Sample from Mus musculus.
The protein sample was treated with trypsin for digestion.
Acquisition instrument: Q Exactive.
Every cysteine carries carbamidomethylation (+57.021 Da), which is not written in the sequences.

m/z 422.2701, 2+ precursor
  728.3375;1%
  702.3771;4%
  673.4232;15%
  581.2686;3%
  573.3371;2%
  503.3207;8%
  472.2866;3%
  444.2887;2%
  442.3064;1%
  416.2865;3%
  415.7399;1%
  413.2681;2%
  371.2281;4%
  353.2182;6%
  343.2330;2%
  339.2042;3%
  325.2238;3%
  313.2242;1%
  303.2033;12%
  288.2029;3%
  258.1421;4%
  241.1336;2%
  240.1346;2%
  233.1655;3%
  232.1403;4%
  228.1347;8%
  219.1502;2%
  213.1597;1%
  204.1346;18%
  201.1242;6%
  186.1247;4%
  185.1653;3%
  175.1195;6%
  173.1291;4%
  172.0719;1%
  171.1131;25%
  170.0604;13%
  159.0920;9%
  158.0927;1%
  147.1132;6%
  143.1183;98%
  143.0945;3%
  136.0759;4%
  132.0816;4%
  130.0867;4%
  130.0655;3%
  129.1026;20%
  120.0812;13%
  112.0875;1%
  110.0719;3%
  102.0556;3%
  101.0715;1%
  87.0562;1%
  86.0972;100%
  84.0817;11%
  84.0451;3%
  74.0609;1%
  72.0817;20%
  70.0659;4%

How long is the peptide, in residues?
Number of residues: 9.

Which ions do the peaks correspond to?
147.1132 = y(1) +K; 204.1346 = y(2) +G; 303.2033 = y(3) +V; 416.2865 = y(4) +I; 503.3207 = y(5) +S; 673.4232 = y(7) +GL; 171.1131 = b(2) +GL; 228.1347 = b(3) +G; 129.1026 = y(1)-H2O; 130.0867 = y(1)-NH3; 186.1247 = y(2)-H2O; 143.1183 = a(2); 413.2681 = precursor-H2O²⁺; 173.1291 = internal LS-CO; 185.1653 = internal IV-CO; 201.1242 = internal LS; 213.1597 = internal IV; 371.2281 = internal LGLS; 72.0817 = imm(V); 84.0817 = imm(K-NH3); 86.0972 = imm(L/I)

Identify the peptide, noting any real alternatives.
GLGLSIVGK (confidence 99%)

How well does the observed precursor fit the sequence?
That is an error of +3.7 ppm, since the calculated m/z is 422.2686.